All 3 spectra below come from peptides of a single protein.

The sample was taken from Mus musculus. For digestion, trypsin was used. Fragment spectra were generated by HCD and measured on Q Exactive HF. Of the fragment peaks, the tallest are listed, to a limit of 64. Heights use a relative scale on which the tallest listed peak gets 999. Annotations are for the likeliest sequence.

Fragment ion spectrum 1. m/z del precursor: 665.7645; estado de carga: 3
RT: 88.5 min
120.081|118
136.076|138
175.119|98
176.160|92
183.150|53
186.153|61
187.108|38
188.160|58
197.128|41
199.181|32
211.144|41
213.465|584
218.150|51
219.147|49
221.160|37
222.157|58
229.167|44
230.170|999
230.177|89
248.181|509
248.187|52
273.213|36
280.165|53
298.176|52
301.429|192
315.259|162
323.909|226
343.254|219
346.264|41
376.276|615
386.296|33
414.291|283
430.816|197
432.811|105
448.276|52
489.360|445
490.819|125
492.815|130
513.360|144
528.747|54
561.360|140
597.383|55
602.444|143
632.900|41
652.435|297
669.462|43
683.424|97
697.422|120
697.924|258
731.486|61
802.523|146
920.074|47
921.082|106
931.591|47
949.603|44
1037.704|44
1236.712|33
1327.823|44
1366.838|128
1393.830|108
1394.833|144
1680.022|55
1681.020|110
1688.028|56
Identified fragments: 230.170: whole tag, 280.165: internal-PLS-H2O, 298.176: internal-PLS, 315.259: a1, 343.254: b1, 376.276: y1, 386.296: a2, 414.291: b2, 489.360: y2, 513.360: b3, 597.383: b9++, 602.444: y3, 632.900: b10++, 652.435: b4-NH3, 669.462: b4, 697.422: b11++, 731.486: y4, 802.523: y5, 949.603: b7-NH3, 1393.830: b11, 1394.833: b11 isotope
Ranked matches:
1) (tmt)-LAVRPLSVQAEILK(tmt) (confidence 0.99)

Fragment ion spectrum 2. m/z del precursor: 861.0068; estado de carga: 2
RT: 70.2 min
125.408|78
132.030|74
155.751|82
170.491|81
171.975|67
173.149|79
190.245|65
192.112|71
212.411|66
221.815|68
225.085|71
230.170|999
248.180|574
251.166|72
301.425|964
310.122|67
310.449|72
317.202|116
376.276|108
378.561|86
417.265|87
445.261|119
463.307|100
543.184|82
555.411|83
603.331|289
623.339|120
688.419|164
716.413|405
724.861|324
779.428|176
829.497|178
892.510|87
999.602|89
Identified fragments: 230.170: whole tag, 317.202: b1, 376.276: y1, 417.265: a2, 445.261: b2, 463.307: y2, 603.331: b4, 623.339: y3, 688.419: a5, 716.413: b5, 779.428: y5, 829.497: b6, 892.510: y6, 999.602: b8
Ranked matches:
1) (tmt)-SQTGILLGVC(cam)SK(tmt) (confidence 0.99)

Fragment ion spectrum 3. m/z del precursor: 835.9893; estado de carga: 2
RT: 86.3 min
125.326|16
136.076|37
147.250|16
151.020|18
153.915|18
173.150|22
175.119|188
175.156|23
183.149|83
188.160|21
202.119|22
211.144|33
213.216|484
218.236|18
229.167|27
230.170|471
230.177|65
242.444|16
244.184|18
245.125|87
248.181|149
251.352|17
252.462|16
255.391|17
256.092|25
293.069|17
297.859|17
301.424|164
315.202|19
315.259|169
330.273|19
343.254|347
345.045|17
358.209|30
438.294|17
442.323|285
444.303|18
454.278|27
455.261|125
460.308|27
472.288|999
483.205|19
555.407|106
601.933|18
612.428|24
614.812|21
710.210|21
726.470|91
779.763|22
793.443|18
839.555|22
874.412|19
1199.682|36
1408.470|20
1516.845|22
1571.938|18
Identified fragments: 175.119: y1, 183.149: internal-PL-CO, 211.144: internal-PL, 230.170: whole tag, 245.125: y2-NH3, 315.259: a1, 343.254: b1, 358.209: y3-NH3, 442.323: b2, 454.278: y4-H2O, 455.261: y4-NH3, 472.288: y4, 555.407: b3, 612.428: b4, 726.470: b5, 839.555: b6, 1199.682: b10
Ranked matches:
1) (tmt)-LVLGNISGTDPLSR (confidence 0.99)

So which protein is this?
Tyrosine-protein phosphatase non-receptor type 13 (Ptpn13, Q64512).